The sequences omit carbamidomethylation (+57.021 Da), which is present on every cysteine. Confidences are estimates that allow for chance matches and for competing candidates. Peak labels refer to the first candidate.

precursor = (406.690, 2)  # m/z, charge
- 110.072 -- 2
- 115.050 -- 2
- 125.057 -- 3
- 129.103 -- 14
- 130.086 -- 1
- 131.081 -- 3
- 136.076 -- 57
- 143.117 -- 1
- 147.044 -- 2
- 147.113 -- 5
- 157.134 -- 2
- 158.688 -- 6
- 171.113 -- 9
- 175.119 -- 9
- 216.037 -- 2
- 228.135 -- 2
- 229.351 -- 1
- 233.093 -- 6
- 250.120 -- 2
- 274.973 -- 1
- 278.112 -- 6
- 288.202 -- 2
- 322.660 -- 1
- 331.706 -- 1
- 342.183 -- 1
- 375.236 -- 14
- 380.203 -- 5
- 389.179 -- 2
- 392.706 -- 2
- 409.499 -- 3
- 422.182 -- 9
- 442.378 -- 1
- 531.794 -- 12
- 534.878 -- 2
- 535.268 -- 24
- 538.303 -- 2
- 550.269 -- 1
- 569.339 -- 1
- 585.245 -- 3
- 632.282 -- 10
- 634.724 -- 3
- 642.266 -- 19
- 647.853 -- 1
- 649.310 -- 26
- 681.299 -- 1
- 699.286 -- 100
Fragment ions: 175.119 = y1; 422.182 = y3; 585.245 = y4; 642.266 = y5; 699.286 = y6; 171.113 = b2; 228.135 = b3; 143.117 = a2; 115.050 = int. GG; 278.112 = int. GGY; 136.076 = Y immonium
Sequence: IGGYSCR - confident, 99%
Modified residues: only the fixed ones
Elemental formula: C33H53N11O11S
Theoretical neutral mass: 811.3647 Da
Intensity explained: 56%
Cleavages seen: 5 of 6
Order not shown by the fragments: S5-C6

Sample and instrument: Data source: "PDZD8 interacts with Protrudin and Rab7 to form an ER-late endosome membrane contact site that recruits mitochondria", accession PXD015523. Source organism: Homo sapiens. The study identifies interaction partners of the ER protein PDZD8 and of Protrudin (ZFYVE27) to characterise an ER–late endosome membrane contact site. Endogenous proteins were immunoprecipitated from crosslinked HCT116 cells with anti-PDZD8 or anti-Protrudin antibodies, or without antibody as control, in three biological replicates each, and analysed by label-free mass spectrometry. Experimental condition: strain: HCT116; material: cells; treatment: DSP crosslinking; extract: immunoprecipitation, on-bead tryptic digest. Proteolysis: trypsin. Acquired on Q Exactive Plus. Peaks come from MaxQuant's processed lists, in which most multiply charged fragments are given as 1+.